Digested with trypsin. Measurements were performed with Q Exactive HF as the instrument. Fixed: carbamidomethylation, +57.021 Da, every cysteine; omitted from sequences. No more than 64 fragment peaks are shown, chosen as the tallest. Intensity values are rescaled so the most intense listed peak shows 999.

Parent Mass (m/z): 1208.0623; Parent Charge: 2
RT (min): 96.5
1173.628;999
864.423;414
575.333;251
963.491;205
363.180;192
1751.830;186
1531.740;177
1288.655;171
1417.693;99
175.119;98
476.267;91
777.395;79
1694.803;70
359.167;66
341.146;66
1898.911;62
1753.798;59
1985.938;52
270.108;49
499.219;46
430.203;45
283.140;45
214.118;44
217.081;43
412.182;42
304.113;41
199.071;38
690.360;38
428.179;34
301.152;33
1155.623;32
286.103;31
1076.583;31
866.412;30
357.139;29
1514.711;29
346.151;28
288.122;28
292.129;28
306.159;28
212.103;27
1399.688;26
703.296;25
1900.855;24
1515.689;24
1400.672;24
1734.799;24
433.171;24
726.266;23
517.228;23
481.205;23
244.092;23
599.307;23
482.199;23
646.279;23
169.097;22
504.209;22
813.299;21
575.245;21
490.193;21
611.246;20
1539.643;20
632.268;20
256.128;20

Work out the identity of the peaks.
175.119,y1 +R
306.159,y2 +M
363.180,y3 +G
476.267,y4 +I
575.333,y5 +V
690.360,y6 +D
777.395,y7 +S
864.423,y8 +S
963.491,y9 +V
1076.583,y10 +I
1173.628,y11 +P
1288.655,y12 +D
1417.693,y13 +T[Formyl]
1531.740,y14 +N
1694.803,y15 +Y
1751.830,y16 +G
1898.911,y17 +F
1985.938,y18 +S
214.118,b3 +AAA
301.152,b4 +S
517.228,b6 +ES
346.151,y3-NH3
1155.623,y11-H2O
1399.688,y13-H2O
1400.672,y13-NH3
1514.711,y14-NH3
1734.799,y16-NH3
283.140,b4-H2O
412.182,b5-H2O
499.219,b6-H2O
646.279,b7-H2O
703.296,b8-H2O
199.071,internal SE-H2O
217.081,internal SE
244.092,internal NT[Formyl]
286.103,internal SES-H2O
292.129,internal SFG
304.113,internal SES
482.199,internal FGYN

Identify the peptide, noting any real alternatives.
{"AAASESFGYNT[Formyl]DPIVSSDVIGMR": "high"}

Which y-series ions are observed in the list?
y1, y2, y3, y4, y5, y6, y7, y8, y9, y10, y11, y12, y13, y14, y15, y16, y17 and y18.

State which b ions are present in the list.
b3, b4 and b6.